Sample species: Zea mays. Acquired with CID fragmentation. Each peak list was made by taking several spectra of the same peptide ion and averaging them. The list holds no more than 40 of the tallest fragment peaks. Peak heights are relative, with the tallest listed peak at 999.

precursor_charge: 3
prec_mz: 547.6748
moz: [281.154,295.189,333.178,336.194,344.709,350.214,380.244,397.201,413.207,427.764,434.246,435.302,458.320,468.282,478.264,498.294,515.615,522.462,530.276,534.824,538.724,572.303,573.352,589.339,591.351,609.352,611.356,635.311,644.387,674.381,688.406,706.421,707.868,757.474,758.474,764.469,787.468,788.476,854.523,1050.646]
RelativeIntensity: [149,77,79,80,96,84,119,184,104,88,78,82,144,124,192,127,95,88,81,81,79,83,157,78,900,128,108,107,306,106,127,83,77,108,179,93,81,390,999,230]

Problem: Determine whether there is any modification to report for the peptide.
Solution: No, none to report.

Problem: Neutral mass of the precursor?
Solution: Neutral mass = 3 × (m/z − 1.00728) = 1640.003 Da.

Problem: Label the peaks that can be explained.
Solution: 458.320 is y4 | 573.352 is y5 +D | 644.387 is y6 +A | 757.474 is y7 +L | 854.523 is y8 +P | 427.764 is y8²⁺ | 1050.646 is y10 +PV | 764.469 is y14²⁺ | 591.351 is b5 | 688.406 is b6 +P | 344.709 is b6²⁺ | 787.468 is b7 +V | 534.824 is b10²⁺ +PLA | 468.282 is y9-H2O²⁺ | 336.194 is b6-NH3²⁺ | 434.246 is b8-NH3²⁺ | 350.214 is int(LVH) | 397.201 is int(PLAD) | 478.264 is int(LVHQ) | 609.352 is int(PLADVL)

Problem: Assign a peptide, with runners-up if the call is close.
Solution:
- LLVHQPVPLADVLVK (99%)

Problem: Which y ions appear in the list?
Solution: y4, y5, y6, y7, y8, y10 and y14.

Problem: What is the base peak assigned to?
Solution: That peak, m/z 854.523, is y8: the last 8 residues (PLADVLVK), charge 1+.

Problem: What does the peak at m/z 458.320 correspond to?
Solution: Identity of m/z 458.320: y4 - the last 4 residues (VLVK), charge 1+.

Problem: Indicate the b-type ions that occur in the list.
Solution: b5, b6, b7 and b10.